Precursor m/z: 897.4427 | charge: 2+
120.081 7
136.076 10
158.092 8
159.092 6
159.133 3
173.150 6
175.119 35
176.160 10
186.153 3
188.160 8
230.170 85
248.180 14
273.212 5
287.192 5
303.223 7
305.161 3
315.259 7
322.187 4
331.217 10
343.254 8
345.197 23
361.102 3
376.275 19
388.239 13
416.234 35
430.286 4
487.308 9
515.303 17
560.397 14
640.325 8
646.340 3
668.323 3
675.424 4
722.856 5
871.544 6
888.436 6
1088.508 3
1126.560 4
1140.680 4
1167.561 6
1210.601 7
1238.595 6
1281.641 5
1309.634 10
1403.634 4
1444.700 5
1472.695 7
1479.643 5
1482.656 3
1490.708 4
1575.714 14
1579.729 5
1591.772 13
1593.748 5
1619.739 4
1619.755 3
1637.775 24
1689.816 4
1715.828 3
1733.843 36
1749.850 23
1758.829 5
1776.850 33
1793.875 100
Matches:
1) (+229.16)-TWETAVNNAAYFR and a sodium ion in place of a proton (+21.982 Da), position not fixed by the fragments: 0.90
Observed mass: 1792.871 Da
Peak labels: imm. F = 120.081, imm. Y = 136.076, y1-NH3 = 158.092, imm. W = 159.092, y1 = 175.119, cleaved tag = 230.170, a1 = 303.223, y2-NH3 = 305.161, y2 = 322.187, b1 = 331.217, a3 = 640.325, b3 = 668.323, precursor-H2O²⁺ = 888.436, y10 = 1126.560, b8 = 1167.561, a9 = 1210.601, b9 = 1238.595, a10 = 1281.641, b10 = 1309.634, a11 = 1444.700, b11 = 1472.695, a12 = 1591.772, b12 = 1619.755, precursor = 1793.875

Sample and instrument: Conditions of this sample: organism: Eulimnogammarus cyaneus; material: whole body; mixed conditions: heat shock (24.6 °C, 24 h), control 6 °C before and after exposition, pooled reference. Digest: trypsin. Measurements were performed with Q Exactive as the instrument. Fragment m/z values are singly charged equivalents where a charge could be assigned, and as recorded otherwise.